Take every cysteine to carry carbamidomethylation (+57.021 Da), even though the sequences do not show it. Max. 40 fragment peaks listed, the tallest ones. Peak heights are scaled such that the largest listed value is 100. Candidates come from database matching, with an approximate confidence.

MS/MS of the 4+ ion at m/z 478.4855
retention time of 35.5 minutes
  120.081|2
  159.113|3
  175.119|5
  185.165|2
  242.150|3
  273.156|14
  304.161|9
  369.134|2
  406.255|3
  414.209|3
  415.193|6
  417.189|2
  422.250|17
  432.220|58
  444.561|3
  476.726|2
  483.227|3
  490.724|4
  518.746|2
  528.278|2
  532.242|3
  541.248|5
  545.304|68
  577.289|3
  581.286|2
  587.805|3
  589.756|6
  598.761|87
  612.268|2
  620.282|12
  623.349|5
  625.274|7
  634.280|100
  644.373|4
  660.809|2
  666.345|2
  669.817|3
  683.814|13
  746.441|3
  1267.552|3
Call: ACHLVHDFTDAVIQER
Conf.: near certain
Modified residues: only the fixed ones
Monoisotopic mass: 1909.9105 Da
Precursor mass error: +1.3 ppm
Share of listed intensity explained: 85%
What each peak is: 175.119 = y1; 304.161 = y2; 432.220 = y3; 545.304 = y4; 273.156 = y4++; 644.373 = y5; 369.134 = b3; 581.286 = b5; 417.189 = b7++; 490.724 = b8++; 541.248 = b9++; 598.761 = b10++; 1267.552 = b11; 634.280 = b11++; 683.814 = b12++; 414.209 = y3-H2O; 415.193 = y3-NH3; 528.278 = y4-NH3; 532.242 = b9-H2O++; 589.756 = b10-H2O++; 625.274 = b11-H2O++; 242.150 = internal-IQ; 120.081 = F immonium

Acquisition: The sample: run type: standard. Spectra were acquired by HCD fragmentation. Source: synthetic peptides.